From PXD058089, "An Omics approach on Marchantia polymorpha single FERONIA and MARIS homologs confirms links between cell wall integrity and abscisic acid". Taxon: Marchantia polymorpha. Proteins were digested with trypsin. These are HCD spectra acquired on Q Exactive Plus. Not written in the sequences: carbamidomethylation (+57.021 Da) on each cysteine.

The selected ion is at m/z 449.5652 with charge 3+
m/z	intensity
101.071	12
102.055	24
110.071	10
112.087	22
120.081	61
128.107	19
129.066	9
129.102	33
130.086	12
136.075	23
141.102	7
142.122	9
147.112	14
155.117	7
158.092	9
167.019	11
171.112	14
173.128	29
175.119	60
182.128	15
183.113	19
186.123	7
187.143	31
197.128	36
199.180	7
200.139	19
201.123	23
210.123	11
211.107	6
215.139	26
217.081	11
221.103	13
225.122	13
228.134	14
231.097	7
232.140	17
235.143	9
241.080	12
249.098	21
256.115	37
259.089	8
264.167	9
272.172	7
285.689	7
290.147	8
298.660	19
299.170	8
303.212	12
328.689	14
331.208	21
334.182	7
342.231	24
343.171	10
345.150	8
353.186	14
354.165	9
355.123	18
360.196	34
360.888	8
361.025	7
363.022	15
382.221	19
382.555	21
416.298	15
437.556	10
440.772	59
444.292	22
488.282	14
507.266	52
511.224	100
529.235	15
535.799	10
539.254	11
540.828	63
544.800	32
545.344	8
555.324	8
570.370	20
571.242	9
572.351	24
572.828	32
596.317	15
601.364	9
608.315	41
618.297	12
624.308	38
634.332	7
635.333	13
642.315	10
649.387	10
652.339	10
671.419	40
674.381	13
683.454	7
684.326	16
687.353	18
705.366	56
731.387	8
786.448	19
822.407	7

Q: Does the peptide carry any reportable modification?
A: Nope.

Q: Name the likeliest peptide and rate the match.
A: EENRIPTFQGR
P(correct): 99%

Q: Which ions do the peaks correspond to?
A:
101.071,imm(Q)
102.055,a1
112.087,imm(R-NH3)
120.081,imm(F)
158.092,y1-NH3
175.119,y1
231.097,a2
232.140,y2
241.080,b2-H2O
256.115,b4-H2O++
259.089,b2
343.171,y3-NH3
353.186,y6++
355.123,b3-H2O
360.196,y3
507.266,y4
511.224,b4-H2O
529.235,b4
535.799,y9-H2O++
544.800,y9++
608.315,y5
624.308,b5-H2O
642.315,b5
687.353,y6-H2O
705.366,y6
822.407,b7-H2O
Likely co-fragmented peptide: IGQILAER (2+), giving b2 171.112, b3 299.170, y4 488.282, y5 601.364, y7 786.448